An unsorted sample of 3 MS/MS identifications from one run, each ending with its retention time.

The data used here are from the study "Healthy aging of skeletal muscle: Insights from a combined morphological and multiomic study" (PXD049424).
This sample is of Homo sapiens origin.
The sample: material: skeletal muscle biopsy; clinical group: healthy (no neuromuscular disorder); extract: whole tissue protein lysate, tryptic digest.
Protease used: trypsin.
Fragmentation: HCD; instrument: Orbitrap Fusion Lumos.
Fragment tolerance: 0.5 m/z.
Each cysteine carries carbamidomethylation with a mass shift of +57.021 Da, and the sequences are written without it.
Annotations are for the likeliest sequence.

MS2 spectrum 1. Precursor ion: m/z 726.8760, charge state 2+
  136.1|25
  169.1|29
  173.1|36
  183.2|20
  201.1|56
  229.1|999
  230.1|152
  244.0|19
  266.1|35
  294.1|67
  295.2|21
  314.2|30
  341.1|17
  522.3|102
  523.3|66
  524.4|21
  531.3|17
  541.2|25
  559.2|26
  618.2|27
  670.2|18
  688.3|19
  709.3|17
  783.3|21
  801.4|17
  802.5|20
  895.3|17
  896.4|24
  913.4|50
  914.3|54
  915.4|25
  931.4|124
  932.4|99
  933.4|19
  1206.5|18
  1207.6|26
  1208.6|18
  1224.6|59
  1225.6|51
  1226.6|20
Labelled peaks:
229.1: y2
522.3: y5
201.1: b2
314.2: b3
559.2: b6
688.3: b7
802.5: b8
931.4: b9
1224.6: b12
183.2: b2-H2O
541.2: b6-H2O
913.4: b9-H2O
914.3: b9-NH3
1206.5: b12-H2O
1207.6: b12-NH3
173.1: a2
915.4: b9-NH3 iso1
1208.6: b12-NH3 iso1
1225.6: b12 iso1
Candidate: SLLSSAENEPPVPL
Conf.: strong
Recorded at 77.3 min

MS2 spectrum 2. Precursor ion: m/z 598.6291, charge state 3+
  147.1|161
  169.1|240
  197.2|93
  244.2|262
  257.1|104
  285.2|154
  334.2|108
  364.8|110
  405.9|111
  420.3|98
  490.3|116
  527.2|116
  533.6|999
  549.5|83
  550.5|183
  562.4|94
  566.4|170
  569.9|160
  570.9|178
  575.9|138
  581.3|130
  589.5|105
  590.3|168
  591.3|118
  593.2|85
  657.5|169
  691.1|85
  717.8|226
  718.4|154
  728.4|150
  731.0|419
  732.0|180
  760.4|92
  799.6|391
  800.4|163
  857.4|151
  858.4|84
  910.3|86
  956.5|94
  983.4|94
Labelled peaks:
147.1: y1
490.3: y5
591.3: y6
728.4: y7
364.8: y7^2
857.4: y8
956.5: y9
575.9: y11^2
657.5: y12^2
731.0: y13^2
799.6: y14^2
197.2: b2
334.2: b3
760.4: b13^2
169.1: a2
533.6: b9^2 or y14^3
858.4: y8 iso1
Candidate: PVHFYGHVEHTSQGAK
Conf.: very strong
Recorded at 36.8 min

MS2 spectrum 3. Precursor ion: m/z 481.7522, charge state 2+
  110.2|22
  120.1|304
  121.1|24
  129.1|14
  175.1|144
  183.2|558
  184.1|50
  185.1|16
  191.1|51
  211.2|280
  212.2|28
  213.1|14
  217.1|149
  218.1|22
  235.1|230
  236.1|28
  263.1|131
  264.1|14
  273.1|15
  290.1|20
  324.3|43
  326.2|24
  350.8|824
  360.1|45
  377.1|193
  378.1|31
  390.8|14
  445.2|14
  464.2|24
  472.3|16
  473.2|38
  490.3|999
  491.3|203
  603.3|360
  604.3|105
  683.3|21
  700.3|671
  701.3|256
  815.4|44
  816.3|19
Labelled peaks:
175.1: y1
290.1: y2
377.1: y3
490.3: y4
603.3: y5
700.3: y6
350.8: y6^2
815.4: y7
263.1: b2
472.3: y4-H2O
683.3: y6-NH3
235.1: a2
378.1: y3 iso1
491.3: y4 iso1
604.3: y5 iso1
701.3: y6 iso1
816.3: y7 iso1
Candidate: FDPIISDR
Conf.: very strong
Recorded at 60.6 min